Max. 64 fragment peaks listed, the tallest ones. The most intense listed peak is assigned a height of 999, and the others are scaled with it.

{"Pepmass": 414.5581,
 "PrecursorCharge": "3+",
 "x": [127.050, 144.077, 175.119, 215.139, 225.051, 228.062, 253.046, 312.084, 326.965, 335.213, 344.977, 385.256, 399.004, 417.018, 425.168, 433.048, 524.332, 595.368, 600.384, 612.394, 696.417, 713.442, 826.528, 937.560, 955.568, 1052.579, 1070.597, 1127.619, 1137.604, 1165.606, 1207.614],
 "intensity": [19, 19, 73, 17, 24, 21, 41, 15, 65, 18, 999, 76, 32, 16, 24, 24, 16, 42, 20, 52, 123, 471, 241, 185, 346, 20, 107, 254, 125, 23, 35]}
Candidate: NGDEITARPIR (confidence 0.99)
Modifications: none
Calculated monoisotopic mass: 1240.6524 Da
Intensity explained: 58%
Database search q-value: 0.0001
Protein match: Inositol-3-phosphate synthase (LOC113499177, A0A7E5W4A1)
Residues: 35-45
Protein's organism: Trichoplusia ni
Neutral mass: 1240.652 Da
Ion assignments: 175.119: y1, 385.256: y3, 612.394: y5, 713.442: y6, 826.528: y7, 955.568: y8, 1070.597: y9, 1127.619: y10, 524.332: y4-NH3, 595.368: y5-NH3, 696.417: y6-NH3, 937.560: y8-H2O, 1052.579: y9-H2O, 144.077: a2, 215.139: int. IT

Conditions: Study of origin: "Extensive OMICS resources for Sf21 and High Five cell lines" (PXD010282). The study's record names Spodoptera frugiperda and Trichoplusia ni. Conditions of this sample: strain: High Five; material: cells; extract: tryptic peptides, high pH reversed-phase prefractionated; method: MaxQuant Andromeda peak list, HCD FTMS. Protease for the digest: trypsin. These are deconvoluted peaks, so an ion of higher charge, the precursor included, can appear at its 1+ m/z.